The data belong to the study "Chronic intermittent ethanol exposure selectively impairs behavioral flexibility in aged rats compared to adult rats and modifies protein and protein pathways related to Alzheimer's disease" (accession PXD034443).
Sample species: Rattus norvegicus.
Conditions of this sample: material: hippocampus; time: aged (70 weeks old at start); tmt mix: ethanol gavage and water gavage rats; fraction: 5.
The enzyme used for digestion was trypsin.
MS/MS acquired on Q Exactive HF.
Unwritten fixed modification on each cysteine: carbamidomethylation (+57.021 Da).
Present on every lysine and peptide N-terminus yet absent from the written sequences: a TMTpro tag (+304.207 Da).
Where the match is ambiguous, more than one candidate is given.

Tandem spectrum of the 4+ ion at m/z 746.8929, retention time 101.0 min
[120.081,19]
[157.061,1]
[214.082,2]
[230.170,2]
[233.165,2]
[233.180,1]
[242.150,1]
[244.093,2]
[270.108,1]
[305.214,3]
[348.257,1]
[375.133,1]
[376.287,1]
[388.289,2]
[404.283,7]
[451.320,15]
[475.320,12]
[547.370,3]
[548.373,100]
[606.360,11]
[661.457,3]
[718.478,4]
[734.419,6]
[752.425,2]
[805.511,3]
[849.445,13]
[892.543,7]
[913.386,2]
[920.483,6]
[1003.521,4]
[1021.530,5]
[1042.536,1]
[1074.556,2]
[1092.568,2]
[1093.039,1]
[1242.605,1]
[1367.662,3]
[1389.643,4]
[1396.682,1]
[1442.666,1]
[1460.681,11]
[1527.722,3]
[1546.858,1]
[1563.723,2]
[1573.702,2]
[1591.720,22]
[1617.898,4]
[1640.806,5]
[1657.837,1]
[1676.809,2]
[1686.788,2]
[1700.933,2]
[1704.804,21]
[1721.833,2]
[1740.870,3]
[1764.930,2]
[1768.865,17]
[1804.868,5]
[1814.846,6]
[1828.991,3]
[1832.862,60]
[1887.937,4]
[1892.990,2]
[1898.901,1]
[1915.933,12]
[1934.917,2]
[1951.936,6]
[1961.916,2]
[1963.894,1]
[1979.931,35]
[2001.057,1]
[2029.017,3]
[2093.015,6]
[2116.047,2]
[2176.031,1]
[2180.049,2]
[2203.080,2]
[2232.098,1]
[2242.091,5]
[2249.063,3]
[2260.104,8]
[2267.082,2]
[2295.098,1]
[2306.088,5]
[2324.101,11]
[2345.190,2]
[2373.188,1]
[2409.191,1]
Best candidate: no confident match